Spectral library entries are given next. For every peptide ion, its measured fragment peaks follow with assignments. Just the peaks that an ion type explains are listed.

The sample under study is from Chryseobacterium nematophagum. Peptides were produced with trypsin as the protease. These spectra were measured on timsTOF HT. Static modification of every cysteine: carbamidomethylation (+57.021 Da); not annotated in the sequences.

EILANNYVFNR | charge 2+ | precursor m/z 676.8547
215.139   4 [a2], 243.134   8 [b2], 289.162   4 [y2], 338.207   12 [b3-H2O], 356.217   6 [b3], 419.200   6 [y3-NH3],
436.230   53 [y3], 535.299   42 [y4], 555.790   8 [y9^2], 698.363   49 [y5], 795.379   7 [y6-NH3], 800.392   10 [b7-H2O],
812.403   45 [y6], 909.418   16 [y7-NH3], 926.447   95 [y7], 980.453   13 [y8-NH3], 997.485   100 [y8], 1093.546   8 [y9-NH3],
1110.568   68 [y9]
How sure: near certain